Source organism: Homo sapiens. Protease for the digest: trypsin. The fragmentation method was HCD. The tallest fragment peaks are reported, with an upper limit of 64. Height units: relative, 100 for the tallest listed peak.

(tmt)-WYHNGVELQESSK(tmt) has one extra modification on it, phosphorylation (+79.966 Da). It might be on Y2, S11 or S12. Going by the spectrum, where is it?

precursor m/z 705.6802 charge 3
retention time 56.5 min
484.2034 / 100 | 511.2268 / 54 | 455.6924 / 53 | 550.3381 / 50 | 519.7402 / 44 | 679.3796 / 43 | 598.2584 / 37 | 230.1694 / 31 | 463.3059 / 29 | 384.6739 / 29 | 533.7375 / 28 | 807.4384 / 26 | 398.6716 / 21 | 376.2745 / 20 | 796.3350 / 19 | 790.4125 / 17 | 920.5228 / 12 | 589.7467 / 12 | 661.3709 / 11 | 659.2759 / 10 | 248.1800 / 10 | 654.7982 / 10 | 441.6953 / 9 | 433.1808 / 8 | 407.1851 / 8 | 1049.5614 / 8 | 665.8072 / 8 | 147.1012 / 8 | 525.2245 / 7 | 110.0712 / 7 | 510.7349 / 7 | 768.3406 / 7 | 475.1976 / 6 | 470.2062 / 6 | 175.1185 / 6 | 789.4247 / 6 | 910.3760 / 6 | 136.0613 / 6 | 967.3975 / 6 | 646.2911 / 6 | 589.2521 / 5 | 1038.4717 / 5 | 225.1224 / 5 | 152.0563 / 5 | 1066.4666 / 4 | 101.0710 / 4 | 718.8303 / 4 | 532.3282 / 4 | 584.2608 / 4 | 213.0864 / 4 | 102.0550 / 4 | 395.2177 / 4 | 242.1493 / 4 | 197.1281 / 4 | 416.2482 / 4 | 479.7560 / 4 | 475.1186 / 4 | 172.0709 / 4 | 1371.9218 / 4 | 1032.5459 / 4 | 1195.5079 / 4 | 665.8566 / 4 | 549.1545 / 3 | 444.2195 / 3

The modification is assigned to Y2: (tmt)-WY(ph)HNGVELQESSK(tmt). ion(s): b4++ at 455.6924, b5++ at 484.2034 and y3 at 550.3381 | fits: Y2 | does not fit: S11. There is a fit between b4++ at 455.6924, b5++ at 484.2034 and y3 at 550.3381 and Y2, and none between b4++ at 455.6924, b5++ at 484.2034 and y3 at 550.3381 and S12.

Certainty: firm
Ions assigned:
101.0710,Imm-Q
102.0550,Imm-E
110.0712,Imm-H
172.0709,NG internal
230.1694,cleaved tag
242.1493,LQ internal
376.2745,y1
395.2177,y5-H2O++
398.6716,b3++
416.2482,b1
455.6924,b4++
463.3059,y2
475.1976,b5-H2O++
484.2034,b5++
525.2245,b6-NH3++
532.3282,y3-H2O
533.7375,b6++
550.3381,y3
589.2521,b7-H2O++
589.7467,b7-NH3++
598.2584,b7++
646.2911,b8-NH3++
654.7982,b8++
659.2759,b2
661.3709,y4-H2O
679.3796,y4
718.8303,b9++
768.3406,a3
789.4247,y5-H2O
790.4125,y5-NH3
796.3350,b3
807.4384,y5
910.3760,b4
920.5228,y6
967.3975,b5
1032.5459,y7-NH3
1038.4717,a6
1049.5614,y7
1066.4666,b6
1195.5079,b7